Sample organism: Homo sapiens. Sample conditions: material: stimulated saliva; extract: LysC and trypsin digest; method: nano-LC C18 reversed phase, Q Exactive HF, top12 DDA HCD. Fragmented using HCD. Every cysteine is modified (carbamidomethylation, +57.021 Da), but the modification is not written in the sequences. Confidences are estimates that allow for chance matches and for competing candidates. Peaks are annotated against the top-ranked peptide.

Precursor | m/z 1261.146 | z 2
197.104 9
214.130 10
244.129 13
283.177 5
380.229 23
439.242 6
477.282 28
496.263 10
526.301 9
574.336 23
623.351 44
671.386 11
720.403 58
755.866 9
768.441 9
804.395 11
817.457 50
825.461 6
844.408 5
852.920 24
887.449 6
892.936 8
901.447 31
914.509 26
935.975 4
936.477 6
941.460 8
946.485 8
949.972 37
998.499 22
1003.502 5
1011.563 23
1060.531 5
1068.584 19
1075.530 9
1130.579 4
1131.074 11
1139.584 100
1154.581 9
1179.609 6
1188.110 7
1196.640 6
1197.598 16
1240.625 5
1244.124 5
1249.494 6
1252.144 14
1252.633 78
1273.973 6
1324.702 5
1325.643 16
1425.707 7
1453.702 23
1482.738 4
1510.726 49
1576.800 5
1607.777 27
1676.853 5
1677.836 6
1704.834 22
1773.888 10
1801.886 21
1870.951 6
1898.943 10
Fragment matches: 244.129 is y2 +PQ, 526.301 is y5 +PGK, 623.351 is y6 +P, 720.403 is y7 +P, 817.457 is y8 +P, 914.509 is y9 +P, 1011.563 is y10 +P, 1068.584 is y11 +G, 1196.640 is y12 +Q, 1324.702 is y13 +Q, 1154.581 is y23++, 214.130 is b2 +GR, 439.242 is b4 +PQ, 496.263 is b5 +G, 946.485 is b9, 1003.502 is b10 +G, 1060.531 is b11 +G, 1197.598 is b12 +H, 1325.643 is b13 +Q, 1453.702 is b14 +Q, 1510.726 is b15 +G, 755.866 is b15++, 1607.777 is b16 +P, 804.395 is b16++, 1704.834 is b17 +P, 852.920 is b17++, 1801.886 is b18 +P, 901.447 is b18++, 1898.943 is b19 +P, 949.972 is b19++, 998.499 is b20++ +P, 1075.530 is b22++ +PG, 1139.584 is b23++ +K, 1188.110 is b24++ +P, 1179.609 is y12-NH3, 197.104 is b2-NH3, 844.408 is b17-NH3++, 892.936 is b18-NH3++, 941.460 is b19-NH3++, 1130.579 is b23-H2O++, 1131.074 is b23-NH3++, 1425.707 is a14, 1482.738 is a15, 1773.888 is a18, 1870.951 is a19, 1252.144 is precursor-H2O++, 1252.633 is precursor-NH3++, 283.177 is int(PGK), 380.229 is int(PPGK), 477.282 is int(PPPGK), 574.336 is int(PPPPGK)
Sequence: GRPQGPPQQGGHQQGPPPPPPGKPQ (0.99)
Calculated monoisotopic mass: 2520.2734 Da | Share of listed intensity explained: 93% | Backbone bonds with an ion: 18 of 24 | Neutral mass: 2520.277 Da